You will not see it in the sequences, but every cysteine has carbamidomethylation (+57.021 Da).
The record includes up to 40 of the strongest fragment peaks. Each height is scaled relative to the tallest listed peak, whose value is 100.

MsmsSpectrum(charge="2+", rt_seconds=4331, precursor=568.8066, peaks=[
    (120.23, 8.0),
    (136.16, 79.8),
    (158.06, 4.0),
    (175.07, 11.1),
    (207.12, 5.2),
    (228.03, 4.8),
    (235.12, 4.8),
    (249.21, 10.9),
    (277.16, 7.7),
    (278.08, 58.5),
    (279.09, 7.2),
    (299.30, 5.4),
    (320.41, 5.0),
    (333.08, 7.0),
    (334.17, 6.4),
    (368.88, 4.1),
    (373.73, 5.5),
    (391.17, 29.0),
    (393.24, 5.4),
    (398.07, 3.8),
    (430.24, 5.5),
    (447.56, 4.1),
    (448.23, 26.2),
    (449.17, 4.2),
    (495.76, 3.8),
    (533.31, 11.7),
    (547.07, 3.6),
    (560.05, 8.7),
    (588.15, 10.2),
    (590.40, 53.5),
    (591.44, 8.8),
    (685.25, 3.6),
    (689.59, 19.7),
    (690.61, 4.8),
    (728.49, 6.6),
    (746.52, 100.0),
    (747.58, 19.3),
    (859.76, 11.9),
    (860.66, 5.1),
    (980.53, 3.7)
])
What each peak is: imm Y = 136.16, b3 = 320.41, y7++ = 373.73, b4 = 391.17, precursor-H2O++ = 560.05, y6 = 590.40, y6 iso1 = 591.44, y7-H2O = 728.49, y7 = 746.52, y9 = 980.53
Ranking:
1. VGYARLSADGK (confidence 85%)
PTMs: none
Molecular formula: C49H81N15O16
Precursor mass error: +0.1 ppm
Explained intensity: 51%
Cleavages seen: 4 of 10
Measured neutral mass: 1135.599 Da

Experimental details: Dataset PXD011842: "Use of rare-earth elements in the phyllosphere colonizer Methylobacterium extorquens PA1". Taxonomy: Methylorubrum extorquens PA1. Recorded for this sample: strain: PA1; material: bacterial cells. Protease used: trypsin. MS/MS on Orbitrap Fusion, fragmentation by HCD. Fragment tolerance: 0.5 m/z.